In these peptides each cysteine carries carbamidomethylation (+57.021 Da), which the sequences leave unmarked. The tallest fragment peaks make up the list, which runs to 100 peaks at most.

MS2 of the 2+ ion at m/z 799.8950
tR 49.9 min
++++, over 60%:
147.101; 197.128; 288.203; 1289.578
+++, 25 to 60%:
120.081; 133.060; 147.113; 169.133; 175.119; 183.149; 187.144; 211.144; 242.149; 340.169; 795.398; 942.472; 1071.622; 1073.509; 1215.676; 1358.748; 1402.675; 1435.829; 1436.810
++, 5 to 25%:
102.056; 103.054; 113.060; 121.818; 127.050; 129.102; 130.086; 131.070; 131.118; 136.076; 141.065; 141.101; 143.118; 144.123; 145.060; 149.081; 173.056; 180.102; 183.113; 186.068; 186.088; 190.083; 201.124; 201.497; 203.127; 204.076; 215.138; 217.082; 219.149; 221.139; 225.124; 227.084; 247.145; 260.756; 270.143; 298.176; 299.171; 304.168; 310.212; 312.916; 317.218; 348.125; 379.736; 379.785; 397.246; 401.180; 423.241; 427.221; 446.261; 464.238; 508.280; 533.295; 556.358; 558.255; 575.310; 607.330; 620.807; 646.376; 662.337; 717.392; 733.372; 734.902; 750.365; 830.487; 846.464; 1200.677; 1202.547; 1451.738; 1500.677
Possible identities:
1. VPLSEMFGYATDLR (99%)
Modified residues: none
Chemical formula: C72H111N17O22S
Matched intensity: 38%
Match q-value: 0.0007
Neutral mass: 1597.775 Da
Ion assignments:
175.12,y1
288.20,y2
575.31,y5
795.40,y7
942.47,y8
1073.51,y9
1202.55,y10
1289.58,y11
1402.68,y12
750.37,y13++
197.13,b2
310.21,b3
397.25,b4
508.28,b5-H2O
169.13,a2
298.18,int(PLS)
348.13,int(SEM)
427.22,int(PLSE)
558.26,int(PLSEM)
102.06,E immonium
120.08,F immonium
136.08,Y immonium
Looks chimeric with: IQGTEGALALISEAVK, 2+, precursor 800.45. Ions: y1 147.11, b2 242.15, b3 299.17, y3 317.22, y4 446.26, y5 533.30, y6 646.38, y12 1200.68, y14 1358.75

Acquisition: The digesting enzyme was trypsin. Instrument = Q Exactive HF; fragmentation = HCD.